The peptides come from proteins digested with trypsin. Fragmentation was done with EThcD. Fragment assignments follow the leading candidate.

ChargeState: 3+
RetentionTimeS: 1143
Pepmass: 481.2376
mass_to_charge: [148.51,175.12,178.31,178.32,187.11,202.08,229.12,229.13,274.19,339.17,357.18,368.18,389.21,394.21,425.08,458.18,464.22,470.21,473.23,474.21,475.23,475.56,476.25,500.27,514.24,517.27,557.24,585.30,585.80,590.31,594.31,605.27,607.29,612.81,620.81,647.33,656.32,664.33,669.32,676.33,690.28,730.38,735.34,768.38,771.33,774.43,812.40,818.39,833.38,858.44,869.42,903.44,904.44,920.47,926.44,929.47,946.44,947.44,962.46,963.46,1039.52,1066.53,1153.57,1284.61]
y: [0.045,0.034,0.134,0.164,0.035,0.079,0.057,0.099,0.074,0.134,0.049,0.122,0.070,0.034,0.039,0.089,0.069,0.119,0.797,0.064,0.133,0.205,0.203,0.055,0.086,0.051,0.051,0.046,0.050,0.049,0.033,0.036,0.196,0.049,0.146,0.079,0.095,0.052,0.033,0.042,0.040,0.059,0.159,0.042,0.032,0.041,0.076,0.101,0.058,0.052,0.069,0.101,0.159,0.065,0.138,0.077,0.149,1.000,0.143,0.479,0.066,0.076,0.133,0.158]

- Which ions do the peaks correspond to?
  175.12 = y1, 202.08 = b2, 475.23 = p-H2O^3+, 475.56 = p-NH3^3+, 514.24 = c5, 517.27 = z4, 585.30 = y11^2+, 585.80 = y11^2+ isotope, 590.31 = y5, 612.81 = z12^2+, 620.81 = y12^2+, 647.33 = y6, 656.32 = z13^2+, 664.33 = y13^2+, 730.38 = z7, 812.40 = c8, 858.44 = z8, 869.42 = c9, 926.44 = c10, 929.47 = z9, 1039.52 = c11, 1066.53 = z10, 1153.57 = c12, 1284.61 = c13

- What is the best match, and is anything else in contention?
  NSASHAQVGGLNMR (0.99)
Likely co-fragmented peptide: EVQMSDVR, charge 2, m/z 482.23; its peaks: 229.12 = b2, 274.19 = y2, 357.18 = b3, 389.21 = y3, 476.25 = y4, 607.29 = y5, 690.28 = b6, 735.34 = y6